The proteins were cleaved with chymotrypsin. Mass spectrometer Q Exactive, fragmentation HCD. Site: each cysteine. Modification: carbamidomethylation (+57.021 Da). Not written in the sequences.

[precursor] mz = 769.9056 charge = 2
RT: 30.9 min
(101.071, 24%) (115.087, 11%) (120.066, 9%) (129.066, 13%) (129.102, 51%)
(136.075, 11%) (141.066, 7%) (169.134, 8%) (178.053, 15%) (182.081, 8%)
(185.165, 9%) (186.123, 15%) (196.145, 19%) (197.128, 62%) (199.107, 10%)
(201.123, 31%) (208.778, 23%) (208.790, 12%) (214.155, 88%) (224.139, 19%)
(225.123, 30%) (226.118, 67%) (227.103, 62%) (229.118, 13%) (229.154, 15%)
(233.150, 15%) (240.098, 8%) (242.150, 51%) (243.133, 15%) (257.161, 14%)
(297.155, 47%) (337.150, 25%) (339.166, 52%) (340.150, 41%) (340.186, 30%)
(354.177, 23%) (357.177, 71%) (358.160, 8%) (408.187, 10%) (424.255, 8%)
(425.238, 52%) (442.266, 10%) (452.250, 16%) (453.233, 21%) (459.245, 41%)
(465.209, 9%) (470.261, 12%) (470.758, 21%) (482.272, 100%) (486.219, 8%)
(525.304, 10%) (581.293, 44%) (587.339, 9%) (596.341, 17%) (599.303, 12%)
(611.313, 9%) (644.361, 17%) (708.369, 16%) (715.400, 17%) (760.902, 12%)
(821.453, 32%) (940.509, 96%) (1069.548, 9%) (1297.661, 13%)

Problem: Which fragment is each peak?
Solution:
120.07 y1 +T
233.15 y2 +I
459.25 y4 +PE
587.34 y5 +K
644.36 y6 +G
715.40 y7 +A
940.51 y9 +PQ
470.76 y9(2+)
1069.55 y10 +E
1297.66 y12 +DI
242.15 b2 +QL
357.18 b3 +D
470.26 b4 +I
599.30 b5 +E
224.14 b2-H2O
225.12 b2-NH3
339.17 b3-H2O
340.15 b3-NH3
452.25 b4-H2O
453.23 b4-NH3
581.29 b5-H2O
101.07 a1
214.16 a2
442.27 a4
760.90 precursor-H2O(2+)
129.07 int(AG)
186.12 int(GK)
199.11 int(EP-CO)
201.12 int(LD-CO)
226.12 int(PQ)
227.10 int(EP)
229.12 int(LD)
243.13 int(IE)
257.16 int(AGK)
297.16 int(PQA)
340.19 int(IEP)
354.18 int(PQAG)
358.16 int(DIE)
482.27 int(PQAGK)

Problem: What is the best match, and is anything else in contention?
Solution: QLDIEPQAGKPEIT
Conf.: very high